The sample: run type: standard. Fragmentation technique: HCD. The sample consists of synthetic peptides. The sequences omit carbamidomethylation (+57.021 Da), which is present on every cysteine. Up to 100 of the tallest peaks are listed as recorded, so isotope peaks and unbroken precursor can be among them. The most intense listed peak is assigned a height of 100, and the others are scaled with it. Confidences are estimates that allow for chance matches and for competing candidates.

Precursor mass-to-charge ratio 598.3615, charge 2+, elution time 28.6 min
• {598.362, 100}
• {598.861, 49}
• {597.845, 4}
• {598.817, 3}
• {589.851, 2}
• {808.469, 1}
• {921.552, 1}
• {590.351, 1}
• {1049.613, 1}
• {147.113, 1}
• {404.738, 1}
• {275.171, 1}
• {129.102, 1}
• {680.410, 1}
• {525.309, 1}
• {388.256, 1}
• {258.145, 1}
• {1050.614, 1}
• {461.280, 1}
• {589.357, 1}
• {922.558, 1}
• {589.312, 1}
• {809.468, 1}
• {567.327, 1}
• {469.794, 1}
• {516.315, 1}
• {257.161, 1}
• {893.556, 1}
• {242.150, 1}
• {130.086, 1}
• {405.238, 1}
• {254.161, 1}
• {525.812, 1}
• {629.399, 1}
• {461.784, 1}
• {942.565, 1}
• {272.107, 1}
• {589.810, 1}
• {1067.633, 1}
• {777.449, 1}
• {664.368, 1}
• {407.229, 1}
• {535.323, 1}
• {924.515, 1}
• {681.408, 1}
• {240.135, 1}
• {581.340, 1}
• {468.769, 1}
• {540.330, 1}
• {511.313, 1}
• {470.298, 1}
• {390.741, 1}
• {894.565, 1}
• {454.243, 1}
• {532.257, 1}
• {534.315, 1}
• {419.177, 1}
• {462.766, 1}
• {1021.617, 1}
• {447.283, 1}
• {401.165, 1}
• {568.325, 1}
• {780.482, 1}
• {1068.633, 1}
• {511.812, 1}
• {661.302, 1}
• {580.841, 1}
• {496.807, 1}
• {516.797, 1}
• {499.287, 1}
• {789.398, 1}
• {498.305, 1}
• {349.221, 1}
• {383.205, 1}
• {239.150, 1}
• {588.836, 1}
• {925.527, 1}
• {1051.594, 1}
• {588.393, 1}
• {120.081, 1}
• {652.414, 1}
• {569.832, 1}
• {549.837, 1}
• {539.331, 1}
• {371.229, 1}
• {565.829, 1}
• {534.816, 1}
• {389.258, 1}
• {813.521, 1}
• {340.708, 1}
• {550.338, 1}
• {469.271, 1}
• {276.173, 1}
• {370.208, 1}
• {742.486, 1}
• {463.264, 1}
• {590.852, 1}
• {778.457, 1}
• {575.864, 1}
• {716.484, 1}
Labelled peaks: 147.113 (y1) | 275.171 (y2) | 388.256 (y3) | 516.315 (y4) | 629.399 (y5) | 742.486 (y6) | 813.521 (y7) | 942.565 (y8) | 549.837 (y9(2+)) | 254.161 (b2) | 383.205 (b3) | 454.243 (b4) | 567.327 (b5) | 680.410 (b6) | 340.708 (b6(2+)) | 808.469 (b7) | 404.738 (b7(2+)) | 921.552 (b8) | 461.280 (b8(2+)) | 1049.613 (b9) | 525.309 (b9(2+)) | 129.102 (y1-H2O) | 130.086 (y1-NH3) | 257.161 (y2-H2O) | 258.145 (y2-NH3) | 371.229 (y3-NH3) | 498.305 (y4-H2O) | 499.287 (y4-NH3) | 516.797 (b9-NH3(2+)) | 539.331 (a5) | 652.414 (a6) | 893.556 (a8) | 1021.617 (a9) | 589.357 (p-H2O(2+)) | 589.851 (p-NH3(2+)) | 598.362 (p(2+)) | 242.150 (int. LQ) | 370.208 (int. QLQ) | 276.173 (y2 M+1) | 389.258 (y3 M+1) | 405.238 (b7(2+) M+1) | 461.784 (b8(2+) M+1) | 525.812 (b9(2+) M+1) | 550.338 (y9(2+) M+1) | 568.325 (b5 M+1) | 590.351 (p-NH3(2+) M+1) | 590.852 (p-NH3(2+) M+2) | 598.861 (p(2+) M+1) | 681.408 (b6 M+1) | 809.468 (b7 M+1) | 894.565 (a8 M+1) | 922.558 (b8 M+1) | 1050.614 (b9 M+1)
Possible sequences:
#1 PREALLQLQK, confident
Mods: none
Chemical formula: C53H94N16O15
Calculated mass: 1194.7085 Da
Share of listed intensity explained: 93%
Order taken from the database: none